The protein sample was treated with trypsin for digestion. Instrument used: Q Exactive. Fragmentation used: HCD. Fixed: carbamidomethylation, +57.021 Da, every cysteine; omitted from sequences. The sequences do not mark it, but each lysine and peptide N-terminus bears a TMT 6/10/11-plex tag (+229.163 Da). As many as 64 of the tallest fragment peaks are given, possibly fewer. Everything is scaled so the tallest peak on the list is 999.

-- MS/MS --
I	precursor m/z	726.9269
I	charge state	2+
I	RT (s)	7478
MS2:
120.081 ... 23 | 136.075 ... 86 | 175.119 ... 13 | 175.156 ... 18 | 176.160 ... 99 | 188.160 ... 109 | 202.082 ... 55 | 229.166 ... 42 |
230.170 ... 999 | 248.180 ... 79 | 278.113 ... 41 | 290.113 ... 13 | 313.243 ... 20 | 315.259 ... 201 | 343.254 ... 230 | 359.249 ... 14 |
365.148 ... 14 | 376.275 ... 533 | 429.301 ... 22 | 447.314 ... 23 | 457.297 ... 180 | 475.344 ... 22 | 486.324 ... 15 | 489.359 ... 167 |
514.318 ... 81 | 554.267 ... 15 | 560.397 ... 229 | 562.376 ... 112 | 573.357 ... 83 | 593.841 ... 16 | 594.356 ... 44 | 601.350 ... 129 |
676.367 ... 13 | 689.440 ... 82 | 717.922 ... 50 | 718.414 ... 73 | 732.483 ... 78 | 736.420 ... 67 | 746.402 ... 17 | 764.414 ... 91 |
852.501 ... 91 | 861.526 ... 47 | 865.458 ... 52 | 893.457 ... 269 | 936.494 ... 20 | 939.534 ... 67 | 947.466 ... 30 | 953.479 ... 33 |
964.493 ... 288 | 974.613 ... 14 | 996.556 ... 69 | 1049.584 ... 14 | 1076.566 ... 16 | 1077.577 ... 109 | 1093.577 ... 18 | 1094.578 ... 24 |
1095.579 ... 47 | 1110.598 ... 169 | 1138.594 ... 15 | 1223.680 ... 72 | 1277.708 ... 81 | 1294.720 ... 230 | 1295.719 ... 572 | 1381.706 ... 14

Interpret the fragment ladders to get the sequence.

For precursor m/z 726.9269 and charge 2+: neutral mass 1451.839 Da.

Stepping through the y ions from the C-terminus, beginning from water plus a proton (19.018):
y1 376.275: +357.257 = K(+229.16)
y2 489.359: +113.084 = L/I
y3 560.397: +71.038 = A
y4 689.440: +129.043 = E
y5 852.501: +163.061 = Y
y6 939.534: +87.033 = S
y7 996.556: +57.022 = G
y8 1110.598: +114.042 = N
End of the y ladder to MH+: 342.25 = L/I with the terminal +229.16

The b series is read from the N-terminus and starts from a proton (1.007):
b1 343.254: +342.247 = L/I with the terminal +229.16
b2 457.297: +114.043 = N
b3 514.318: +57.021 = G
b4 601.350: +87.032 = S
b5 764.414: +163.064 = Y
b6 893.457: +129.043 = E
b7 964.493: +71.036 = A
b8 1077.577: +113.084 = L/I
Delta (MH+ - H2O - last b): 357.26 = K(+229.16)

Match = LNGSYEALK, mass (calc.) = 1451.839 Da. Note that the steps do not separate L from I.

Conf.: 0.99
Ions assigned: imm(Y) at 136.075; whole tag at 230.170; a1 at 315.259; b1 at 343.254; y1-NH3 at 359.249; y1 at 376.275; a2 at 429.301; b2 at 457.297; a3 at 486.324; y2 at 489.359; b3 at 514.318; y3 at 560.397; a4 at 573.357; b4 at 601.350; y4 at 689.440; parent-H2O²⁺ at 717.922; parent-NH3²⁺ at 718.414; a5 at 736.420; b5-H2O at 746.402; b5 at 764.414; y5 at 852.501; a6 at 865.458; b6 at 893.457; a7 at 936.494; y6 at 939.534; b7-NH3 at 947.466; b7 at 964.493; y7 at 996.556; a8 at 1049.584; b8 at 1077.577; y8-NH3 at 1093.577; y8-NH3 M+1 at 1094.578; y8 at 1110.598